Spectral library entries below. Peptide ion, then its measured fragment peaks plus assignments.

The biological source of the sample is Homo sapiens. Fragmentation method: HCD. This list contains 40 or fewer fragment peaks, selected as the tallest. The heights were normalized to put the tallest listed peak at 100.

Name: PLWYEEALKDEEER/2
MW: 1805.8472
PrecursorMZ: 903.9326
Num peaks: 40
159.092 65 imm(W)
175.119 32 y1
183.149 70 a2
211.144 81 b2
288.204 14
304.162 50 y2
313.151 22
322.155 23
397.224 72 b3
433.204 13 y3
532.292 15 a4
560.286 30 b4
562.247 57 y4
677.274 52 y5
689.331 21 b5
705.821 23 y11^2+
782.404 45
782.906 73
790.356 17 y12-17^2+
798.862 100 y12^2+
805.369 58 y6
818.376 14 b6
855.408 33 y13^2+
889.410 21 b7
893.474 25
894.928 13 precursor-18^2+
895.428 18 precursor-18^2+ isotope
918.453 54 y7
989.490 67 y8
1063.583 24
1118.534 70 y9
1164.629 16
1247.578 88 y10
1251.657 21
1252.658 25
1380.730 14
1410.641 100 y11
1563.796 22
1564.807 34
1596.723 45 y12
Match probability: 99%

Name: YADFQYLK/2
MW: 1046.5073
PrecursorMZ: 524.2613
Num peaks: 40
119.049 6
120.081 4 imm(F)
129.102 3 y1-18
130.087 4 y1-17
136.076 100 imm(Y)
147.044 3
147.113 7 y1
162.091 2
175.119 4
199.181 3
207.113 50 a2
235.108 18 b2
260.197 6 y2
263.103 3 int. DF
276.134 7 int. FQ
276.167 5 y4^2+
286.139 3
314.135 5
350.135 6 b3
391.161 15 int. DFQ
423.260 13 y3
439.198 3 int. FQY
462.197 3 int. ADFQ
519.252 4
533.310 2 y4-18
534.293 4 y4-17
551.320 5 y4
554.225 9 int. DFQY
625.261 6 b5
632.339 2
633.340 4
667.310 2
698.387 16 y5
708.304 2
732.406 4
796.392 2 y6-17
813.414 46 y6
821.380 3
874.441 3
884.451 34 y7
Match probability: 99%

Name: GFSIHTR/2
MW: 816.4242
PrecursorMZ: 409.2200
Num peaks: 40
110.072 11 imm(H)
120.081 56 imm(F)
129.102 6
136.076 4
158.093 3 y1-17
173.129 16 int. SI-28
175.119 24 y1
177.102 71 a2
187.108 7
189.087 4
198.111 4
201.123 3 int. SI
205.097 17 b2
207.116 14
217.081 3
233.165 6
239.114 4 int. HT
251.151 3 int. IH
259.139 3 y2-17
263.658 7 y4^2+
274.120 9 b3-18
276.167 20 y2
292.129 10 b3
298.170 7 y5-18^2+
307.174 13 y5^2+
338.182 5 int. SIH
380.708 6 y6^2+
389.212 6
391.700 4
395.215 6 y3-18
396.199 8 y3-17
400.212 3 precursor-18^2+
401.125 3
413.225 57 y3
429.122 5
526.310 28 y4
595.331 7 y5-18
596.319 7 y5-17
613.342 100 y5
748.394 8
Match probability: 99%

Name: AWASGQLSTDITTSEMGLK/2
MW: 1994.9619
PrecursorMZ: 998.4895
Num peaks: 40
101.072 17 imm(Q)
120.081 17
129.103 33 y1-18
136.076 25
147.113 22 y1
175.119 21
201.123 22 int. LS
212.104 15
230.129 16 a2
258.124 51 b2
273.119 20 int. SGQ
325.188 23
329.161 17 b3
601.274 17 b6
628.343 24
664.334 16 y6
697.357 16
714.360 21 b7
765.384 27 y7
866.432 45 y8
952.470 19
965.997 15
966.512 20
979.515 24 y9
990.417 43
1000.347 33
1002.526 14
1023.503 17
1094.538 28 y10
1147.523 14
1195.589 40 y11
1197.577 15
1254.591 17
1282.626 100 y12
1395.712 53 y13
1454.695 15
1523.748 18 y14
1580.755 17
1581.762 21
1667.797 18 y16
Match probability: 99%